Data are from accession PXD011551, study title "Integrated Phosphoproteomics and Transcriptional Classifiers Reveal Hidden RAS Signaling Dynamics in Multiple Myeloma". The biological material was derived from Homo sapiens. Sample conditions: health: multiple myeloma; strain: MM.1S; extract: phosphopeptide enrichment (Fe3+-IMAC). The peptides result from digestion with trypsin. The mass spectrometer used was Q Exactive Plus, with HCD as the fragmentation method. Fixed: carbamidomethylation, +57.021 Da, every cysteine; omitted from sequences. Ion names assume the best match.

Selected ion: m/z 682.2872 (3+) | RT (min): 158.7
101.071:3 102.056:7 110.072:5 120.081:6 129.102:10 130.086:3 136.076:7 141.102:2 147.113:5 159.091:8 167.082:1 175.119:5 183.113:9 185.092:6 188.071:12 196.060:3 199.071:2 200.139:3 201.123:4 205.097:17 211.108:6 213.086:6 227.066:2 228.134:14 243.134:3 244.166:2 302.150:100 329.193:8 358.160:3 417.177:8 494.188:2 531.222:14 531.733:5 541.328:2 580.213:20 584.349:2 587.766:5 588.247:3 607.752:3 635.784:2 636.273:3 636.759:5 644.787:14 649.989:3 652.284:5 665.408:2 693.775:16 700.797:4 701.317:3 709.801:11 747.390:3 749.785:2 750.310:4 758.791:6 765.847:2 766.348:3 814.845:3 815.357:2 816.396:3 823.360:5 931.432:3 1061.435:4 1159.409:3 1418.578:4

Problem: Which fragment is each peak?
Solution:
205.097,y1 +W
302.150,y2 +P
417.177,y3 +D
228.134,b2 +LN
747.390,b6
607.752,b11^2+
693.775,b13^2+ +GD
750.310,b14^2+ +L
814.845,b15^2+ +E
211.108,b2-NH3
931.432,b8-H3PO4
644.787,b13-H3PO4^2+
765.847,b15-H3PO4^2+
823.360,b16-H3PO4^2+
200.139,a2
185.092,internal-DP-CO
213.086,internal-DP
243.134,internal-LE
358.160,internal-DLE
102.056,imm(E)
110.072,imm(H)
159.091,imm(W)
766.348,b15-H3PO4^2+ M+1

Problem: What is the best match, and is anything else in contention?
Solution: LNPHRES[+79.9663]DGGAGDLEDPW [0.99]

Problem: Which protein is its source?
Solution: Isoform Beta-2 of Protein phosphatase 1B (PPM1B, O75688-2), residues 370 to 387.